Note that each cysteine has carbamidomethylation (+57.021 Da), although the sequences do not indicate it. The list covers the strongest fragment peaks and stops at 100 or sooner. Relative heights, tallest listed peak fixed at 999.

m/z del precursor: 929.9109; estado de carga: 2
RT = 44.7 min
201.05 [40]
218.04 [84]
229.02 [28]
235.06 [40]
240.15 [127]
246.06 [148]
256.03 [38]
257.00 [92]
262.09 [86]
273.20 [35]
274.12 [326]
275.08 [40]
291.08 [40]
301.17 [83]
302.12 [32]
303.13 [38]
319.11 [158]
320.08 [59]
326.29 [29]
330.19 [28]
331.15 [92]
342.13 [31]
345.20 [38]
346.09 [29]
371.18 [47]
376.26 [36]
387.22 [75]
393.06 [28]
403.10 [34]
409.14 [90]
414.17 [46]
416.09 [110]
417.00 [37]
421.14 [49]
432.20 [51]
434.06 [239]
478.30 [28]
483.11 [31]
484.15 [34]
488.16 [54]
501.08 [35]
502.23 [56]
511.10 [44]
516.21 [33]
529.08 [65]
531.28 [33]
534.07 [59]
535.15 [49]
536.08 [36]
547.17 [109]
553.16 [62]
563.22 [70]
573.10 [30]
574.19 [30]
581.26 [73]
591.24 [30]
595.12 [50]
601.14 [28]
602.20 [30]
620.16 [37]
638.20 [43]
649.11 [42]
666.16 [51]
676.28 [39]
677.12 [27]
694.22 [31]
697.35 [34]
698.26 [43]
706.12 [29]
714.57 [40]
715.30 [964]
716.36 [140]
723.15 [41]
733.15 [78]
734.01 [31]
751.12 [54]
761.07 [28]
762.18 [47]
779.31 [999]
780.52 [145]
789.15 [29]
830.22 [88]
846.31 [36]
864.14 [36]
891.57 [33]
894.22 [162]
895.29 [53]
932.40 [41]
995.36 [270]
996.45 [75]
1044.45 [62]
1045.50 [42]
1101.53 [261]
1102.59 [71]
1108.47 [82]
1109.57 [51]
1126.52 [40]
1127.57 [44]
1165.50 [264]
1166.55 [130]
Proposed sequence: ICGTDFGLTDPSWM[Oxidation]SR - very high, 99%
Modified residues: oxidation on M14 | Chemical formula: C79H119N21O27S2 | Theoretical neutral mass: 1857.8026 Da | Mass error: +2.5 ppm | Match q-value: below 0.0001 | Source protein: Uncharacterized aromatic compound monooxygenase YhjG (yhjG, O07561) | Protein positions: 246-261 | Order taken from the database: I1-C2, P11-W13, S15-R16
Matched peaks: y2 +SR at 262.09, y3 +M[Oxidation] at 409.14, y6 +PSW at 779.31, y7 +D at 894.22, y8 +T at 995.36, y9 +L at 1108.47, y10 +G at 1165.50, b2 +IC at 274.12, b3 +G at 331.15, b4 +T at 432.20, b5 +D at 547.17, b6 +F at 694.22, b2-H2O at 256.03, b4-H2O at 414.17, b5-H2O at 529.08, b6-H2O at 676.28, b8-H2O at 846.31, a2 at 246.06, a3 at 303.13, y7 M+1 at 895.29, y8 M+1 at 996.45, y9 M+1 at 1109.57, y10 M+1 at 1166.55

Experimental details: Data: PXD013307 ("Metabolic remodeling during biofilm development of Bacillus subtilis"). In terms of species, the sample is from Bacillus subtilis subsp. subtilis NCIB 3610 = ATCC 6051 = DSM 10. Experimental condition: strain: NCIB 3610; material: pellicle biofilm cells; time: 28 h. The sample was digested using trypsin. The method of fragmentation was HCD. Fragment m/z values are accurate only to about 0.5.